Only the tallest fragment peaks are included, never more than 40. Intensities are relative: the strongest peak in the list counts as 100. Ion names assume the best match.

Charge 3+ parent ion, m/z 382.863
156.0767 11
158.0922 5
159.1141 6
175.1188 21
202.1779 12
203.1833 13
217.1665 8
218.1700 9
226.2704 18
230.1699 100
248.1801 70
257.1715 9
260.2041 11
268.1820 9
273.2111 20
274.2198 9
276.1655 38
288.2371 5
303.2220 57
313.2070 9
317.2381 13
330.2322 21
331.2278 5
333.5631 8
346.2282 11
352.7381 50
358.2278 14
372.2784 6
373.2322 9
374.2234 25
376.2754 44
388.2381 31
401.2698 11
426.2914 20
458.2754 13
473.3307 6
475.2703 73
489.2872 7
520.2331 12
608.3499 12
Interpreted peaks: {"175.1188": "y1+", "276.1655": "y2+", "520.2331": "y4+", "158.0922": "y1-NH3+", "426.2914": "b2-CH4SO+", "230.1699": "intact tag"}
Proposed sequence: (+229.16)-M(+15.99)IHEDTR [fairly high, 90%]
Modified residues: a TMT 6/10/11-plex tag on the N-terminus and oxidation on M1
Chemical formula: C44[13C]4H80N13[15N]O16S
Monoisotopic mass: 1145.5702 Da
Precursor neutral mass: 1145.567 Da

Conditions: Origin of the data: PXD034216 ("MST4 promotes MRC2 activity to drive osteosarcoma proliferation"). The sample under study is from Homo sapiens. Sample details: strain: SaOS-2; material: osteosarcoma cells; tmt mix: MST4 overexpression and empty vector control, three replicates each. The peptides come from proteins digested with trypsin. These are HCD spectra acquired on Orbitrap Fusion.